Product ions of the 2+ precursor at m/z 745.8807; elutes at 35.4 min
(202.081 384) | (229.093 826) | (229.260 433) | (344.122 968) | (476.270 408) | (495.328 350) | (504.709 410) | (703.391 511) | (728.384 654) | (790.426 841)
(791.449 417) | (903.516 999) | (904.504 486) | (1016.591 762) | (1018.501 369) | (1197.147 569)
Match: NNDMLISNISEIK 99%
Matched intensity: 61% | Bonds covered: 7 of 12 | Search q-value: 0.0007 | Order not shown by the fragments: N8-I9, S10-K13
Ion assignments:
(202.081 384) (internal-SN) | (229.093 826) (b2) | (229.260 433) (none) | (344.122 968) (b3) | (476.270 408) (y4) | (495.328 350) (none) | (504.709 410) (none) | (703.391 511) (y6) | (728.384 654) (none) | (790.426 841) (y7)
(791.449 417) (none) | (903.516 999) (y8) | (904.504 486) (none) | (1016.591 762) (y9) | (1018.501 369) (none) | (1197.147 569) (none)

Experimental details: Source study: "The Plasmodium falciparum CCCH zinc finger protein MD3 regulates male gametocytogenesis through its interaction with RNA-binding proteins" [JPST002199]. The sample: organism: Plasmodium falciparum. The protease used was trypsin. The data were collected using HCD fragmentation.